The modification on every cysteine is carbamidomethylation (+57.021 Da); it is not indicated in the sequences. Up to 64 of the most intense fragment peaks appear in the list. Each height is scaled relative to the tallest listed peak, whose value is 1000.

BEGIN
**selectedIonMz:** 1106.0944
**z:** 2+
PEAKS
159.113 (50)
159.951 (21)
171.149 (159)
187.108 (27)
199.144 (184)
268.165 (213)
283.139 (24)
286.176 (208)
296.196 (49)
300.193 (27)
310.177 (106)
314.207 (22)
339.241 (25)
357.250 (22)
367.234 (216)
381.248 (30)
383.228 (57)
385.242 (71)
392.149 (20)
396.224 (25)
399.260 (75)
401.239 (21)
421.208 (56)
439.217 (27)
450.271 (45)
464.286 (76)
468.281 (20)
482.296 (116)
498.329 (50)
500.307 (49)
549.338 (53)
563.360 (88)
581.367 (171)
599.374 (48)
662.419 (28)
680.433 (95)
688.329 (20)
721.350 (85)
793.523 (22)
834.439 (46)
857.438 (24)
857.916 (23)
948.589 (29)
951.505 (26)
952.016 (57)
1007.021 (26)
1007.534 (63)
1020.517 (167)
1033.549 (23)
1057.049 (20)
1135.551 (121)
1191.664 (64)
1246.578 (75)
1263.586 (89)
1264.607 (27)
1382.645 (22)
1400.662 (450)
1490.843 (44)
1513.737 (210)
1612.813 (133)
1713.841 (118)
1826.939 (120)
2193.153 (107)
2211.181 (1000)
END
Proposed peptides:
#1 VVSVLTVLHQDWLN[Ammonia-loss]GKEYK (70%)
Observed mass: 2210.174 Da
Annotated peaks: {"int VS-CO": 159.113, "a2": 171.149, "int VS": 187.108, "b2": 199.144, "b3-H2O": 268.165, "int N[Ammonia-loss]GK": 283.139, "b3": 286.176, "int VLT-H2O": 296.196, "int SVL": 300.193, "y2": 310.177, "int VLT": 314.207, "a4": 357.250, "b4-H2O": 367.234, "b4": 385.242, "int LN[Ammonia-loss]GK": 396.224, "int VSVL": 399.260, "int SVLT": 401.239, "y3-H2O": 421.208, "y3": 439.217, "b5": 498.329, "b6-H2O": 581.367, "b6": 599.374, "b7-H2O": 680.433, "y6": 721.350, "b8-H2O": 793.523, "y7": 834.439, "y14^2": 857.438, "b9": 948.589, "b17^2": 951.505, "y17^2": 1007.021, "y8": 1020.517, "y9": 1135.551, "b11": 1191.664, "y10-NH3": 1246.578, "y10": 1263.586, "y11-H2O": 1382.645, "y11": 1400.662, "b13": 1490.843, "y12": 1513.737, "y13": 1612.813, "y14": 1713.841, "y15": 1826.939, "precursor": 2211.181}

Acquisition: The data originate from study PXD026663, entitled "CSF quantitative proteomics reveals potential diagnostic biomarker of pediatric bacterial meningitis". The origin of the sample is Homo sapiens. The peptides result from digestion with trypsin. The mass spectrometer was Q Exactive. Multiply charged fragments may be listed at their singly charged m/z, since the data were charge-deconvoluted.